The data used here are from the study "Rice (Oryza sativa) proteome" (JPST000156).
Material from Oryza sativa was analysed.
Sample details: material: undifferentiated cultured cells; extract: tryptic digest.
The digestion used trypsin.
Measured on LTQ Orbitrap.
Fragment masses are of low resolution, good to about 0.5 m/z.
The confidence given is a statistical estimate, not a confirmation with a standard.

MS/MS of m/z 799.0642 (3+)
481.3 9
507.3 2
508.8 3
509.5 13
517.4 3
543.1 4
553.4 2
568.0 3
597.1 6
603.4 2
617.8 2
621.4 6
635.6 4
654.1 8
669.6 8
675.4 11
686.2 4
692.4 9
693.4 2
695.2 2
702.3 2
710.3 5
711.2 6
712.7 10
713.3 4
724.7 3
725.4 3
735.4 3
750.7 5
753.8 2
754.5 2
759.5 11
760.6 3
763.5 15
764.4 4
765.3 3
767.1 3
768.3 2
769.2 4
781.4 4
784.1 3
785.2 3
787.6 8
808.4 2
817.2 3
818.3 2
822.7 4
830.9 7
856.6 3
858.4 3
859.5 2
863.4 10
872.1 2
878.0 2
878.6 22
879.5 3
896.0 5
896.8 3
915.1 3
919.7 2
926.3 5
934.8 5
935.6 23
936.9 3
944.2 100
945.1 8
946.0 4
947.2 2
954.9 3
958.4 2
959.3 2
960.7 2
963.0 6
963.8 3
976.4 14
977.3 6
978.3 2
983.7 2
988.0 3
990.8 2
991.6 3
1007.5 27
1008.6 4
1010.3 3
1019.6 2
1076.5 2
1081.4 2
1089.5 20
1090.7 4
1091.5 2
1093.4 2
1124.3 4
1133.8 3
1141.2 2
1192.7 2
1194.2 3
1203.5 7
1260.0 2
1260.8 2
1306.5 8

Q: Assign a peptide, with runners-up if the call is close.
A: [-17.0265]-QLFHPEQLINGKEDAANNFAR
Posterior probability: 0.99

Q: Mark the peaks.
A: 944.2 y(17)²⁺, 1007.5 y(9), 878.6 y(8), 1089.5 b(9), 763.5 y(7), 976.4 b(8), 509.5 b(4), 675.4 y(6)-NH3 or y(18)³⁺, 759.5 b(13)²⁺, 863.4 b(7), 692.4 y(6), 481.3 a(4), 654.1 y(12)²⁺, 621.4 y(5), 977.3 b(8) isotope, 764.4 y(7) isotope, 1008.6 y(9) isotope, 735.4 b(6), 879.5 y(8) isotope, 1192.7 y(11), 693.4 y(6) isotope, 507.3 y(4)